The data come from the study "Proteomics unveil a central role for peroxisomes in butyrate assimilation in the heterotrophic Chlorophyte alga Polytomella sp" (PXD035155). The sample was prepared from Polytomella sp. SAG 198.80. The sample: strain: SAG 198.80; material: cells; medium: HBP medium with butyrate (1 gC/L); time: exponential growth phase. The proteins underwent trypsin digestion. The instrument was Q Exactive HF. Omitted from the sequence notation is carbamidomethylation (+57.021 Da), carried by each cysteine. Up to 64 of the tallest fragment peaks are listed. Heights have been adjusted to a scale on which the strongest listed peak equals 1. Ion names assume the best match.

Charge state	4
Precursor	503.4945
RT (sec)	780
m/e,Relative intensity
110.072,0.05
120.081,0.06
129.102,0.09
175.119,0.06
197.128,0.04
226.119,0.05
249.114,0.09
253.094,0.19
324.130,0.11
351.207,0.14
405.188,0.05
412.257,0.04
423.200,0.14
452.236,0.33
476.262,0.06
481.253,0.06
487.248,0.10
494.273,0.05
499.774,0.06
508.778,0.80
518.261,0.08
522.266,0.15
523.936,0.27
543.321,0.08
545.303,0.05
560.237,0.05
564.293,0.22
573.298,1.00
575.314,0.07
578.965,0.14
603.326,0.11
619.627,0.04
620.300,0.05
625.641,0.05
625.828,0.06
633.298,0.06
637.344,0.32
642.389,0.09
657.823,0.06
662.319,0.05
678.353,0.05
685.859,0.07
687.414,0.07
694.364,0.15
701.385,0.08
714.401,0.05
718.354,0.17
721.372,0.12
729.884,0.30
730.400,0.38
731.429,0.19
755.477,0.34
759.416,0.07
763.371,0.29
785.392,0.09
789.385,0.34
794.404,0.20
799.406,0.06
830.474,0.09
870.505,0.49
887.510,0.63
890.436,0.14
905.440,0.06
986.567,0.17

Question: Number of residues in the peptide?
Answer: Residue count: 16.

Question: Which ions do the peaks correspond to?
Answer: 175.119 y1+ +R | 545.303 y4+ +EQI | 351.207 y5++ +R | 452.236 y7++ +SD | 508.778 y8++ +L | 573.298 y9++ +E | 637.344 y10++ +K | 694.364 y11++ +N | 729.884 y12++ +A | 794.404 y13++ +E | 578.965 y14+++ +F | 799.406 y6-NH3+ | 499.774 y8-H2O++ | 564.293 y9-H2O++ | 685.859 y11-NH3++ | 721.372 y12-NH3++ | 785.392 y13-H2O++ | 560.237 b5-CH4SO+ | 120.081 imm(F)

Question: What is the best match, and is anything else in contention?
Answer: {"M(ox)EFEANKELSDREQIR": "99%"}

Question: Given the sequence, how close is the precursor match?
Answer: m/z calculated: 503.4942. Resulting error: +0.6 ppm.

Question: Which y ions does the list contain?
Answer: y1, y4, y5, y7, y8, y9, y10, y11, y12, y13 and y14.